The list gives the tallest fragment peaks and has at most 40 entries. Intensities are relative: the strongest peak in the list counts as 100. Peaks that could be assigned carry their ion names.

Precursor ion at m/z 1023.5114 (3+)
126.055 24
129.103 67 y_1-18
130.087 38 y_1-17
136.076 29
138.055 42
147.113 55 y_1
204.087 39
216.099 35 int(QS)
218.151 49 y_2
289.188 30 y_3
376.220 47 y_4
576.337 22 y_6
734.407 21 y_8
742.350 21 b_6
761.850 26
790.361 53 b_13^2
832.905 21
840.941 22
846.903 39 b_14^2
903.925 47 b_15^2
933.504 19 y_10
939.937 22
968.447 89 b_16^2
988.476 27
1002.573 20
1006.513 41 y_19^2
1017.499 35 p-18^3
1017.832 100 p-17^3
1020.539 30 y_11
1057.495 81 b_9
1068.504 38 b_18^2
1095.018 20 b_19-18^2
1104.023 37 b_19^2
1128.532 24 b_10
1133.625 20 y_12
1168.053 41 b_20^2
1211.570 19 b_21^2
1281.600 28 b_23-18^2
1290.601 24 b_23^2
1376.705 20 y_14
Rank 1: RQAEQELSDAH(+57.02)EQLNELSAQSASLSAAK (confidence 0.65) / RQAEQELSDAHE(+57.02)QLNELSAQSASLSAAK (confidence 0.10) / another sequence or form (confidence 0.25)
Too few site-determining ions to place the modification firmly.

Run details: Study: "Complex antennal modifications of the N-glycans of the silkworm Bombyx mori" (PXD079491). Species: Bombyx mori. Conditions of this sample: extract: HILIC glycopeptide enrichment, trypsin in-solution digest. Proteins were subjected to digestion with trypsin. Data were collected with HCD fragmentation on Q Exactive HF.